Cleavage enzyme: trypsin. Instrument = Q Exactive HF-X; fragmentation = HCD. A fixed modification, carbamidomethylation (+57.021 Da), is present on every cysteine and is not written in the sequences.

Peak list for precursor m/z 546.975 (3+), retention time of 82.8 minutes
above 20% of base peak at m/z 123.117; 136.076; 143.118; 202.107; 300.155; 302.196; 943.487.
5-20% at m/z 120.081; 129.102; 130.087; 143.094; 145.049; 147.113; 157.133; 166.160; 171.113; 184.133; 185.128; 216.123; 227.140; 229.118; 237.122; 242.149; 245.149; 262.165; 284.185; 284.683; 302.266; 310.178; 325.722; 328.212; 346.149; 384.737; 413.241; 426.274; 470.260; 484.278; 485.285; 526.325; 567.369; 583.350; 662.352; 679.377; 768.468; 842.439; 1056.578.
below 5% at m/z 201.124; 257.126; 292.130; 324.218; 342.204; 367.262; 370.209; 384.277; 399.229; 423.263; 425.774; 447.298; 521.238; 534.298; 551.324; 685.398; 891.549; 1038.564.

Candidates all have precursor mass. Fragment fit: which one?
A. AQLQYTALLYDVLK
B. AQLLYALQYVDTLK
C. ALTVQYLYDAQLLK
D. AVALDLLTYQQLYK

Answer: D
How many b and y ions match? 1 for A, 2 for B, 2 for C and 12 for D.

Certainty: very strong, 99%
Fragment assignments:
* 147.113 = y1 +K
* 310.178 = y2 +Y
* 423.263 = y3 +L
* 551.324 = y4 +Q
* 679.377 = y5 +Q
* 842.439 = y6 +Y
* 943.487 = y7 +T
* 1056.578 = y8 +L
* 171.113 = b2 +AV
* 242.149 = b3 +A
* 470.260 = b5 +LD
* 583.350 = b6 +L
* 129.102 = y1-H2O
* 130.087 = y1-NH3
* 534.298 = y4-NH3
* 662.352 = y5-NH3
* 1038.564 = y8-H2O
* 143.118 = a2
* 300.155 = int(ALD)
* 342.204 = int(LDL)
* 370.209 = int(QQL)
* 413.241 = int(ALDL)
* 521.238 = int(TYQQ)
* 136.076 = imm(Y)